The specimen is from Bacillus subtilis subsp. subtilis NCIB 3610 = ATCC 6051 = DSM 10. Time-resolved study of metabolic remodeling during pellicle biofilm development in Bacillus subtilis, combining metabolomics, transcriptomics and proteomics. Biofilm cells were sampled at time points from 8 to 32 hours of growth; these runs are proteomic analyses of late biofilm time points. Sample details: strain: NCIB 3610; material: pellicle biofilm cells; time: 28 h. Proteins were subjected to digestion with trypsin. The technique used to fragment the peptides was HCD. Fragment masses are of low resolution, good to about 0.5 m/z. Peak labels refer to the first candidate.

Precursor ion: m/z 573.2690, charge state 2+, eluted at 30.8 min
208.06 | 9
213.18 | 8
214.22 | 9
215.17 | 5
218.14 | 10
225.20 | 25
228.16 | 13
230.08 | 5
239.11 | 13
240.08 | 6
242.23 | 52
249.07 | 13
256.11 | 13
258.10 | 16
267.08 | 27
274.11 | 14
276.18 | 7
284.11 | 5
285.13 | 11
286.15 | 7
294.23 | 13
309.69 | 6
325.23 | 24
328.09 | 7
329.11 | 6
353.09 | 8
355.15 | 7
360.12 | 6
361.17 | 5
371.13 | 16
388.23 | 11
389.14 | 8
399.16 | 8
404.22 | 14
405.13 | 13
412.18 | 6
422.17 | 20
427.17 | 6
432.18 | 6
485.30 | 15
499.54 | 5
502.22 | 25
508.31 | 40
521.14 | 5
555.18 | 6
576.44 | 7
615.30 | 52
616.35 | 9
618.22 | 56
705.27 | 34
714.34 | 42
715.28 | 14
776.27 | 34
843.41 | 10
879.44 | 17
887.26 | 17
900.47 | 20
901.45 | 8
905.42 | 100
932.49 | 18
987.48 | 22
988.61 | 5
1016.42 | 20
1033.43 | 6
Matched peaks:
276.18 y2 +EK
879.44 y7
267.08 b2 +HE
258.10 y2-H2O
502.22 y4-H2O
249.07 b2-H2O
239.11 a2
Interpretation: HEPDFMLEK
Confidence: fairly confident
Modifications: none
Molecular formula: C51H76N12O16S
Monoisotopic mass: 1144.5223 Da
Mass error: +1.0 ppm
Explained intensity: 11%
Cleavages seen: 2 of 8
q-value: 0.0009
Species: Bacillus subtilis
Measured neutral mass: 1144.523 Da